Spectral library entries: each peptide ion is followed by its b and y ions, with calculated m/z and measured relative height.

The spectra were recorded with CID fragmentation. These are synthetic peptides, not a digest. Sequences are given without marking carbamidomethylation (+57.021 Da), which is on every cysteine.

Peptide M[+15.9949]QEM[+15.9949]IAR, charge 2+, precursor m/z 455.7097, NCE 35
175.119 26 y1+
246.156 39 y2+
276.101 32 b2+
359.240 26 y3+
382.192 8 y6++
405.144 24 b3+
506.276 68 y4+
552.179 11 b4+
635.318 100 y5+
665.263 13 b5+
736.300 13 b6+
763.377 13 y6+

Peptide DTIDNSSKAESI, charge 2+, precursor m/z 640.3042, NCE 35
217.082 3 b2+
219.134 29 y2+
330.166 5 b3+
348.177 3 y3+
419.214 6 y4+
445.193 6 b4+
466.720 3 b9++
531.241 14 b10++
532.267 25 y10++
547.309 8 y5+
559.236 7 b5+
574.757 75 b11++
582.791 5 y11++
634.341 4 y6+
646.268 3 b6+
721.373 12 y7+
733.300 4 b7+
835.416 12 y8+
861.395 16 b8+
932.432 22 b9+
950.443 30 y9+
1061.475 100 b10+
1063.527 8 y10+
1148.507 16 b11+

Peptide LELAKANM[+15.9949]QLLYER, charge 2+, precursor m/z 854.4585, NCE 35
304.162 8 y2+
356.218 12 b3+
427.255 15 b4+
467.225 31 y3+
555.350 8 b5+
580.309 23 y4+
626.387 19 b6+
641.335 42 y10++
676.853 35 y11++
693.393 15 y5+
733.395 88 y12++
740.430 12 b7+
797.917 8 y13++
821.452 19 y6+
887.466 4 b8+
968.487 12 y7+
1082.530 50 y8+
1128.608 8 b10+
1153.567 100 y9+
1241.692 15 b11+
1281.662 19 y10+
1352.699 8 y11+
1404.755 8 b12+
1533.798 8 b13+

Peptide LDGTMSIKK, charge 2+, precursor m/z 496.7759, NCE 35
147.113 4 y1+
229.118 14 b2+
275.208 6 y2+
286.140 3 b3+
303.686 3 y5++
382.720 100 y7++
387.187 6 b4+
388.292 6 y3+
423.723 3 b8++
440.234 42 y8++
475.324 18 y4+
605.260 1 b6+
606.364 21 y5+
707.412 6 y6+
718.344 6 b7+
764.433 62 y7+
846.439 8 b8+
879.460 17 y8+

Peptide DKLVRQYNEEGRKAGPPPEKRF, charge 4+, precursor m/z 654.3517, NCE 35
225.645 6 y3++
244.129 3 b2+
322.187 2 y2+
357.213 3 b3+
387.219 3 y6++
435.745 3 y7++
447.258 6 y12+++
450.282 20 y3+
452.256 3 b7++
490.272 8 y13+++
509.277 3 b8++
533.286 2 y14+++
563.822 2 y10++
571.301 3 y15+++
573.799 2 b9++
579.325 3 y4+
582.308 2 b15+++
614.659 9 b16+++
625.655 100 y16+++
638.320 3 b10++
641.873 3 y11++
647.010 3 b17+++
670.383 9 y12++
676.378 24 y5+
679.361 3 b18+++
720.375 5 y18+++
722.375 18 b19+++
734.905 11 y13++
744.881 2 b12++
753.398 20 y19+++
765.073 3 b20+++
773.430 18 y6+
799.426 12 y14++
808.929 2 b13++
856.447 8 y15++
870.483 2 y7+
872.958 9 b15++
903.505 2 b7+
921.484 3 b16++
937.979 2 y16++

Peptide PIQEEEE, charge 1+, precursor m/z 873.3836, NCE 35
277.103 1 y2+
339.203 16 b3+
468.245 22 b4+
597.288 43 b5+
663.247 14 y5+
726.330 100 b6+
776.331 2 y6+

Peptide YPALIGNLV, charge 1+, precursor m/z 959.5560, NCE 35
332.160 4 b3+
402.235 4 y4+
445.245 18 b4+
515.319 32 y5+
558.329 82 b5+
615.350 27 b6+
628.403 23 y6+
699.440 10 y7+
729.393 55 b7+
796.493 11 y8+
842.477 100 b8+